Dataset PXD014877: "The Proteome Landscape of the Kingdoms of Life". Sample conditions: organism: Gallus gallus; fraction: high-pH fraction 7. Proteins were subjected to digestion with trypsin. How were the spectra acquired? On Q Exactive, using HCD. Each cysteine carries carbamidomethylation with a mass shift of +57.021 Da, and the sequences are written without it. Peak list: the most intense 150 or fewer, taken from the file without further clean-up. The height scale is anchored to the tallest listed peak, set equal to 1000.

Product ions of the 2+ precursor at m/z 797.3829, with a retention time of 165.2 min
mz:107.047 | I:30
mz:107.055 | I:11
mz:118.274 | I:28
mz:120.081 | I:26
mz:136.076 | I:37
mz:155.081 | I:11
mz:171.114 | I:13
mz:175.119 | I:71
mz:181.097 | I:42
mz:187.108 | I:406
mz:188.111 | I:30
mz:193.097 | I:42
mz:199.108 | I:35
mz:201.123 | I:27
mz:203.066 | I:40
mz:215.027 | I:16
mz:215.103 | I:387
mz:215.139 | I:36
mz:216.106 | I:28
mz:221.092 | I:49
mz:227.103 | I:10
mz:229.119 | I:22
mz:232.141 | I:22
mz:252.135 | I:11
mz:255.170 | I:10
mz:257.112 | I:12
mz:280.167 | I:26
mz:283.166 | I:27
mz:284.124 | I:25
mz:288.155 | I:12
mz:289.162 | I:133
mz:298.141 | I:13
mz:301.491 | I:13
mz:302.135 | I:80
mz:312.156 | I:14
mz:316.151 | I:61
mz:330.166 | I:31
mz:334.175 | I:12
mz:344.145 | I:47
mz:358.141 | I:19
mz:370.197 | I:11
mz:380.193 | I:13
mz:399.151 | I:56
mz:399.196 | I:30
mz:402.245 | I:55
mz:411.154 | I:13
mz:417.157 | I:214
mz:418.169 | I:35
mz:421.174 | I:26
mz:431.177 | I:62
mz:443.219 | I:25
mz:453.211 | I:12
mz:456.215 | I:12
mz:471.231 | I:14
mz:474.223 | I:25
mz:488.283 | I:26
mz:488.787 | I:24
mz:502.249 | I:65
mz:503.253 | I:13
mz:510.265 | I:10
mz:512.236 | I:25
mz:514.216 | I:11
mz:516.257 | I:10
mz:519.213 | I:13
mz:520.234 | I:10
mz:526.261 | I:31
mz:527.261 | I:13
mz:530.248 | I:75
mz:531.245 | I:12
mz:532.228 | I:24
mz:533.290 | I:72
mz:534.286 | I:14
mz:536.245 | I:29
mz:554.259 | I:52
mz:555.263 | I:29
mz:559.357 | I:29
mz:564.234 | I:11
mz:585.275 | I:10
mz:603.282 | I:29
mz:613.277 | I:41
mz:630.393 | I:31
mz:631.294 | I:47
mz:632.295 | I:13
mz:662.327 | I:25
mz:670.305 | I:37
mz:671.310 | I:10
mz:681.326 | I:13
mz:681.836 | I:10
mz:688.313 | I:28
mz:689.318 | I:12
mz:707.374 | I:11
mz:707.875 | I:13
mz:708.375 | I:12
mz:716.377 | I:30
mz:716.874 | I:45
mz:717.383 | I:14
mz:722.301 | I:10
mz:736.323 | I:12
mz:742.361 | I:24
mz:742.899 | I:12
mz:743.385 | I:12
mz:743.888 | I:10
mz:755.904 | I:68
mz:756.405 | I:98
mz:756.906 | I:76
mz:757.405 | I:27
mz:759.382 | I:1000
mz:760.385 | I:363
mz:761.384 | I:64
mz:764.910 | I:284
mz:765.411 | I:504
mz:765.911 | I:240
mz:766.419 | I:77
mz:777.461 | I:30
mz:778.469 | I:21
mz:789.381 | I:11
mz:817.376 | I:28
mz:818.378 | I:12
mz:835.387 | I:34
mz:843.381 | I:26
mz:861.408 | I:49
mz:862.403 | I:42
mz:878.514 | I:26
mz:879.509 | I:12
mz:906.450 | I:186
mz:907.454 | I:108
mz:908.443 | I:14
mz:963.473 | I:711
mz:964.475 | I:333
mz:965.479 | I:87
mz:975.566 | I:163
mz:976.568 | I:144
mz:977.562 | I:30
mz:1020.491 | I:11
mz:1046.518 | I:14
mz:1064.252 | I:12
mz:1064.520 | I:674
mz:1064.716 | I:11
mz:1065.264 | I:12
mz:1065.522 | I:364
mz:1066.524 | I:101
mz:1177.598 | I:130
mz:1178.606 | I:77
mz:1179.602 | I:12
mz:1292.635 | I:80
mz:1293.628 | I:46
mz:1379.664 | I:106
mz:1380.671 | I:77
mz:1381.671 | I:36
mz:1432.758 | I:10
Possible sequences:
- DVSDLTGFPEMLGGR: high, 99%
Modifications: none
Chemical formula: C68H108N18O24S
Precursor mass error: +0.5 ppm
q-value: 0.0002
Peak assignments: {"175.119": "y1", "232.141": "y2", "289.162": "y3", "402.245": "y4", "533.290": "y5", "662.327": "y6", "759.382": "y7", "380.193": "y7(2+)", "906.450": "y8", "963.473": "y9", "1064.520": "y10", "1177.598": "y11", "1292.635": "y12", "1379.664": "y13", "215.103": "b2", "302.135": "b3", "417.157": "b4", "530.248": "b5", "631.294": "b6", "688.313": "b7", "835.387": "b8", "516.257": "y5-NH3", "742.361": "y7-NH3", "1046.518": "y10-H2O", "681.326": "y13-H2O(2+)", "284.124": "b3-H2O", "399.151": "b4-H2O", "512.236": "b5-H2O", "613.277": "b6-H2O", "670.305": "b7-H2O", "817.376": "b8-H2O", "187.108": "a2", "502.249": "a5", "171.114": "internal LG", "199.108": "internal PE-CO", "201.123": "internal DL-CO", "203.066": "internal SD", "215.139": "internal LT", "227.103": "internal PE", "229.119": "internal DL", "298.141": "internal SDL-H2O", "312.156": "internal DLT-H2O", "316.151": "internal SDL", "330.166": "internal DLT", "358.141": "internal PEM", "471.231": "internal PEML", "585.275": "internal PEMLGG", "120.081": "F immonium", "188.111": "a2 M+1", "216.106": "b2 M+1", "503.253": "a5 M+1", "632.295": "b6 M+1", "671.310": "b7-H2O M+1", "689.318": "b7 M+1", "760.385": "y7 M+1", "761.384": "y7 M+2", "818.378": "b8-H2O M+1", "907.454": "y8 M+1", "964.475": "y9 M+1", "965.479": "y9 M+2", "1065.522": "y10 M+1", "1066.524": "y10 M+2", "1178.606": "y11 M+1", "1179.602": "y11 M+2", "1293.628": "y12 M+1", "1380.671": "y13 M+1", "1381.671": "y13 M+2"}